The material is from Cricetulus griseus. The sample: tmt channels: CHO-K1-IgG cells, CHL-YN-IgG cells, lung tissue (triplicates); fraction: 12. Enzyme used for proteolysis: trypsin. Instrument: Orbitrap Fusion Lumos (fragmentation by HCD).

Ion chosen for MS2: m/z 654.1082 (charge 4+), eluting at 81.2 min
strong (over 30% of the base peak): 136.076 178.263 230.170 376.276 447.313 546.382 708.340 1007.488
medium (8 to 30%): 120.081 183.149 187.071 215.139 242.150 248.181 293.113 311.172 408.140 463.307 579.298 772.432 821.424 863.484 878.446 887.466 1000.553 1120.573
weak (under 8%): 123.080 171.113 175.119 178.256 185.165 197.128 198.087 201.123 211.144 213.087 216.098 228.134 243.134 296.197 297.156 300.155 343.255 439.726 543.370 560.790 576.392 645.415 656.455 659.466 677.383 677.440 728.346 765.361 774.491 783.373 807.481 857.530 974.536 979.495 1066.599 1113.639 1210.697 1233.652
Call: (tmt)-SFDELGEIIQSVYEDLVAK(tmt) (prob. 0.99)
Molecular formula: C113[13C]8H191N23[15N]2O38; Intensity explained: 65%; Bonds covered: 13 of 18; Neutral mass: 2612.404 Da
Peak assignments: y2 447.313 | b7 1007.488 | y1 376.276 | immonium Y 136.076 | b4 708.340 | intact tag 230.170 | y3 546.382 | b8 1120.573 | b3 579.298 | b6 878.446 | b5 821.424 | immonium F 120.081 | int YED 408.140 | int GE 187.071 | int EL-CO 215.139 | int YE 293.113 | int IQ 242.150 | int EL 243.134 | a7 979.495 | b9 1233.652 | y4 659.466 | int QS-H2O 198.087 | y5 774.491 | int QS 216.098 | y7 1066.599 | int LG 171.113 | int ELG 300.155